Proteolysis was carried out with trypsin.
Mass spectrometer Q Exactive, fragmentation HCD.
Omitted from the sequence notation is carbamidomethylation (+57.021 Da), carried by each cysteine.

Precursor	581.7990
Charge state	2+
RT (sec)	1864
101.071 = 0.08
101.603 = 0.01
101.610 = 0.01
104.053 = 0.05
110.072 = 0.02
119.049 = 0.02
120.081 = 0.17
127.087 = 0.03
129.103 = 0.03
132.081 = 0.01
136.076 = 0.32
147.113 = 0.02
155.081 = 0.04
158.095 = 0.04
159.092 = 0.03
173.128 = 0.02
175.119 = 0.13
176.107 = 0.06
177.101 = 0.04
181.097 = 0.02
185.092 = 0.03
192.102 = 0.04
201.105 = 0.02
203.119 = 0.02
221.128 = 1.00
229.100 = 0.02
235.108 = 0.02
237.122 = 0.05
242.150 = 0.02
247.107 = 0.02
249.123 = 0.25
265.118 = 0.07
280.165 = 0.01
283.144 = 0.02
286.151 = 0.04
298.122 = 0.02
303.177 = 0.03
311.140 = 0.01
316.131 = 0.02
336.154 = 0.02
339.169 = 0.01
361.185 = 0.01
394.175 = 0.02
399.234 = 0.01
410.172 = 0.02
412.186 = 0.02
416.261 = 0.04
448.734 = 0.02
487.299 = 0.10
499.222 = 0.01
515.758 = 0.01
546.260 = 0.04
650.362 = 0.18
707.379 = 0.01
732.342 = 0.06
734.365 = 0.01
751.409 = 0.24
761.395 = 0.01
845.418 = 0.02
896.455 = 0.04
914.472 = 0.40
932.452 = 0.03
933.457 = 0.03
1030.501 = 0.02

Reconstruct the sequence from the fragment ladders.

Precursor record: m/z 581.7990 | charge 2+ | neutral mass 1161.583 Da.

The y series is read from the C-terminus and starts from water plus a proton (19.018):
y1 175.119: +156.101 = R
y2 303.177: +128.058 = Q
y3 416.261: +113.084 = L/I
y4 487.299: +71.038 = A
y5 650.362: +163.063 = Y
y6 751.409: +101.047 = T
y7 914.472: +163.063 = Y
What is left from the last y ion to MH+: 248.12 = a mass that would fit F + T

In the b series, reading runs from the N-terminus and begins at a proton (1.007):
b2 249.123: +248.116 = a mass that would fit F + T
b3 412.186: +163.063 = Y

Result: [248.116 Da]YTYALQR, incomplete where a mass is shown. Read L as L or I.

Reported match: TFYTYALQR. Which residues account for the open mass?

TF accounts for the 248.116 gap (calc. 248.116).
The peptide's calculated mass is 1161.582 Da.

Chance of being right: 99%
Annotated peaks:
221.128	a2
914.472	y7
136.076	Imm-Y
249.123	b2
751.409	y6
650.362	y5
120.081	Imm-F
175.119	y1
487.299	y4
101.071	Imm-Q
265.118	internal YT
237.122	internal YT-CO
896.455	y7-H2O
416.261	y3
286.151	y2-NH3
303.177	y2
283.144	internal FY-CO
242.150	internal LQ
247.107	internal YT-H2O
448.734	y7-H2O^2
336.154	internal TYA
235.108	internal YA
394.175	b3-H2O
412.186	b3
499.222	internal YTYA
399.234	y3-NH3
311.140	internal FY